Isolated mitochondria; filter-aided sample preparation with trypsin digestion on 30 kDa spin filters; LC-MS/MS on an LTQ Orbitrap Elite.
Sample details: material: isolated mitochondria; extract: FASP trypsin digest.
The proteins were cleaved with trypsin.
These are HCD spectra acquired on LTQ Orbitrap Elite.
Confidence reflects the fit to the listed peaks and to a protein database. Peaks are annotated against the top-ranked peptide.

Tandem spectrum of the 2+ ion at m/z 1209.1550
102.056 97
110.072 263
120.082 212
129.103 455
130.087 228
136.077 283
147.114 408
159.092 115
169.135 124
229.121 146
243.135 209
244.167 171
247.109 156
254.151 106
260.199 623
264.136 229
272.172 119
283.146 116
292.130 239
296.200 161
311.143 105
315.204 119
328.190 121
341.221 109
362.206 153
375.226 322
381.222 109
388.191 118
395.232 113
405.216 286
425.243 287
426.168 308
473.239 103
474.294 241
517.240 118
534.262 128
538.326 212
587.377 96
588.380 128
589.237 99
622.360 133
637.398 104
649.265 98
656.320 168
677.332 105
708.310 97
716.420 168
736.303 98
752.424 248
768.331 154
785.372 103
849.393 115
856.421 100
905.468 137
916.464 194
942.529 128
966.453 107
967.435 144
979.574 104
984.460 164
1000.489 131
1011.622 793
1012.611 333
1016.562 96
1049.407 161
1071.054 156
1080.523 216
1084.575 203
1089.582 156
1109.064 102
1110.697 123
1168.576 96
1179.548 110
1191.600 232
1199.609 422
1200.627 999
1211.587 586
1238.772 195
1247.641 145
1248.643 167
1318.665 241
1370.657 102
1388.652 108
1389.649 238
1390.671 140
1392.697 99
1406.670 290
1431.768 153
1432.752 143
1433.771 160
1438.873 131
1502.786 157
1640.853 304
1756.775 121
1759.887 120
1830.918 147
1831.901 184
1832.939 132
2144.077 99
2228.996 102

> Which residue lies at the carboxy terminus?
Lysine, symbol K.

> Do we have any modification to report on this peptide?
None.

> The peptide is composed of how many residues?
Number of residues: 21.

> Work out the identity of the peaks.
  102.056 immonium E
  129.103 y1-H2O
  130.087 y1-NH3
  136.077 immonium Y
  147.114 y1
  260.199 y2
  264.136 a2
  292.130 b2
  296.200 int. VPV
  328.190 int. VVE
  375.226 y3
  388.191 b3-NH3
  405.216 b3
  425.243 int. PVVE
  474.294 y4
  534.262 b4
  538.326 int. PVVEI
  587.377 y5
  637.398 int. PVVEIV
  716.420 y6
  942.529 y17++
  1011.622 y9
  1049.407 b9-NH3
  1071.054 b19-NH3++
  1110.697 y10
  1200.627 prec-NH3++
  1238.772 y11
  1388.652 b12-H2O
  1389.649 b12-NH3
  1406.670 b12
  1438.873 y13
  1830.918 b16

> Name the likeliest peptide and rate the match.
QYLESEDNSIKVPVVEIVDIK (99%)

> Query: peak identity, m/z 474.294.
For m/z 474.294, the assignment is y4: the last 4 residues (VDIK), charge 1+.

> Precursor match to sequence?
Referenced to the computed m/z of 1209.1441, the error is +9.0 ppm.